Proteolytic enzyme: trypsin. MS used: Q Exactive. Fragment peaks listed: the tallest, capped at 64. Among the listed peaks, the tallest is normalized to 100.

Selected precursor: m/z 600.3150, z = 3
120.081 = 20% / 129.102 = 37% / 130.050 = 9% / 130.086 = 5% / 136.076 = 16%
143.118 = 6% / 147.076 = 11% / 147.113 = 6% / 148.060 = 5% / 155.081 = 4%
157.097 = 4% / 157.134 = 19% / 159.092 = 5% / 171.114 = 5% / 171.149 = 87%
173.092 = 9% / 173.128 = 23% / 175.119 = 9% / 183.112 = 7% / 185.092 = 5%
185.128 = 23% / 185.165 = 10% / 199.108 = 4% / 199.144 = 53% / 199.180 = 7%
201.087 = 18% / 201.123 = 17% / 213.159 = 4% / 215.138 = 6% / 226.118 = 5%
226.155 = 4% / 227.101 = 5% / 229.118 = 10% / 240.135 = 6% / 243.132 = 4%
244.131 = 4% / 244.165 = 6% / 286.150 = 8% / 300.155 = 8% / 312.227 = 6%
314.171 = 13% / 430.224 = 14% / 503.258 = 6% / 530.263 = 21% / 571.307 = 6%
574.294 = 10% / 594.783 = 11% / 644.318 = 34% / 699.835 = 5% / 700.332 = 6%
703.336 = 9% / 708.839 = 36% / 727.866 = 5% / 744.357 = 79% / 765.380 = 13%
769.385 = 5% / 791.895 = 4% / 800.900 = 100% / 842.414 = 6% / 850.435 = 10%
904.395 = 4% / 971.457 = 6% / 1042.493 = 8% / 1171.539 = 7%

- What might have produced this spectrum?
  {"VVIAEVEAEREAAERGA": "confident, 99%"}

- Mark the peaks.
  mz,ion
147.076,y2
157.134,internal IA-CO
171.149,a2
173.092,internal AE-CO
185.128,internal IA
185.165,internal VI-CO
199.144,b2
201.087,internal AE
201.123,internal EV-CO
213.159,internal VI
229.118,internal EV
286.150,y3-NH3
300.155,internal AEV
312.227,b3
314.171,internal IAE
430.224,y8²⁺
503.258,y5
530.263,y10²⁺
574.294,y6
594.783,y11²⁺
644.318,y12²⁺
699.835,y13-H2O²⁺
700.332,y13-NH3²⁺
703.336,y7
708.839,y13²⁺
744.357,y14²⁺
791.895,y15-H2O²⁺
800.900,y15²⁺
842.414,y8-NH3
850.435,y16²⁺
971.457,y9-NH3
1042.493,y10-NH3
1171.539,y11-NH3